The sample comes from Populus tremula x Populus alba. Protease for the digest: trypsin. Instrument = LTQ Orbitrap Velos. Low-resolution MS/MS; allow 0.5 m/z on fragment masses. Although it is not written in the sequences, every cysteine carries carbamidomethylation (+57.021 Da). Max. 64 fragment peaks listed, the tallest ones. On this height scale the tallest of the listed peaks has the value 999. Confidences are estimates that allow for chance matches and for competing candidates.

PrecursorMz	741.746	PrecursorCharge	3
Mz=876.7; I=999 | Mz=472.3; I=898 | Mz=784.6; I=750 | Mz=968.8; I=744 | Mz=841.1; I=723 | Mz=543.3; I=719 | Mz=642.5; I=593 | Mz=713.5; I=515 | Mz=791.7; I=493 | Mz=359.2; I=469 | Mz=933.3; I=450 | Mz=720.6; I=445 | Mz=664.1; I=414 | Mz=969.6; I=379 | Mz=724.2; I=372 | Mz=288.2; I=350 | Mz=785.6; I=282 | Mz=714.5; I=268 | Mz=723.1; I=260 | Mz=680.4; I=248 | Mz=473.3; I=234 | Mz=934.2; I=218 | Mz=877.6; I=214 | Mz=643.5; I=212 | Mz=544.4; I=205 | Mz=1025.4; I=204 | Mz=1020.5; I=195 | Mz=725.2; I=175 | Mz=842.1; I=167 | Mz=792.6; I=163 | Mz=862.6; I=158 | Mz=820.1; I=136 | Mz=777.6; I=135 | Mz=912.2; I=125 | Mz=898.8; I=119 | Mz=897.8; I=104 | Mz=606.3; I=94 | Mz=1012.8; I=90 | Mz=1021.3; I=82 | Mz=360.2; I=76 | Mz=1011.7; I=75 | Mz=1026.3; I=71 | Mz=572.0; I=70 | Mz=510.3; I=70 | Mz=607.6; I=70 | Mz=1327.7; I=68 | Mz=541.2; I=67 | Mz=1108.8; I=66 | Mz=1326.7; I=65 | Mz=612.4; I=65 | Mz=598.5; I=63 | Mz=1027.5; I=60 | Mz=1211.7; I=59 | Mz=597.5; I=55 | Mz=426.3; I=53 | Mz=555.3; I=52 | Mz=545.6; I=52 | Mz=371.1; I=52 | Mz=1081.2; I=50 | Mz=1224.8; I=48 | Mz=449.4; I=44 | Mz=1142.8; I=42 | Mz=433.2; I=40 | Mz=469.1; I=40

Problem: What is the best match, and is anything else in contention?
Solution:
- IAPDLSKEDLEDIAAVALALR (prob. 0.99)

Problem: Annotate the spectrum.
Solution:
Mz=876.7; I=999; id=b17++ | Mz=472.3; I=898; id=y4 | Mz=784.6; I=750; id=y8 | Mz=968.8; I=744; id=b19++ | Mz=841.1; I=723; id=b16++ | Mz=543.3; I=719; id=y5 | Mz=642.5; I=593; id=y6 | Mz=713.5; I=515; id=y7 | Mz=791.7; I=493; id=b15++ | Mz=359.2; I=469; id=y3 | Mz=933.3; I=450; id=b18++ | Mz=720.6; I=445; id=b13++ | Mz=664.1; I=414; id=b12++ | Mz=969.6; I=379; id=? | Mz=724.2; I=372; id=? | Mz=288.2; I=350; id=y2 | Mz=785.6; I=282; id=y8 13C | Mz=714.5; I=268; id=y7 13C | Mz=723.1; I=260; id=? | Mz=680.4; I=248; id=y19+++ | Mz=473.3; I=234; id=y4 13C | Mz=934.2; I=218; id=? | Mz=877.6; I=214; id=? | Mz=643.5; I=212; id=y6 13C | Mz=544.4; I=205; id=y5 13C | Mz=1025.4; I=204; id=b20++ | Mz=1020.5; I=195; id=y19++ | Mz=725.2; I=175; id=? | Mz=842.1; I=167; id=? | Mz=792.6; I=163; id=? | Mz=862.6; I=158; id=? | Mz=820.1; I=136; id=? | Mz=777.6; I=135; id=? | Mz=912.2; I=125; id=? | Mz=898.8; I=119; id=? | Mz=897.8; I=104; id=y9 | Mz=606.3; I=94; id=b11++ | Mz=1012.8; I=90; id=y10 | Mz=1021.3; I=82; id=? | Mz=360.2; I=76; id=y3 13C | Mz=1011.7; I=75; id=? | Mz=1026.3; I=71; id=? | Mz=572.0; I=70; id=? | Mz=510.3; I=70; id=b5 | Mz=607.6; I=70; id=? | Mz=1327.7; I=68; id=b12 13C | Mz=541.2; I=67; id=? | Mz=1108.8; I=66; id=? | Mz=1326.7; I=65; id=b12 | Mz=612.4; I=65; id=? | Mz=598.5; I=63; id=? | Mz=1027.5; I=60; id=? | Mz=1211.7; I=59; id=b11 | Mz=597.5; I=55; id=? | Mz=426.3; I=53; id=? | Mz=555.3; I=52; id=? | Mz=545.6; I=52; id=? | Mz=371.1; I=52; id=? | Mz=1081.2; I=50; id=? | Mz=1224.8; I=48; id=? | Mz=449.4; I=44; id=y9++ | Mz=1142.8; I=42; id=? | Mz=433.2; I=40; id=? | Mz=469.1; I=40; id=?

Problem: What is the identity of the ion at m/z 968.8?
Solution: The peak at m/z 968.8 is b19++: the first 19 residues (IAPDLSKEDLEDIAAVALA), charge 2+.

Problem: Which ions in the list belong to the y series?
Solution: y2, y3, y4, y5, y6, y7, y8, y9, y10 and y19.

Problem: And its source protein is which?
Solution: Dihydroorotate dehydrogenase (quinone), mitochondrial (POPTR_005G089700, B9H5P7, Populus trichocarpa), residues 317 to 337 (shared; other genes: 2).

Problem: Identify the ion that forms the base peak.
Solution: At m/z 876.7: b17++, corresponding to the first 17 residues (IAPDLSKEDLEDIAAVA), charge 2+.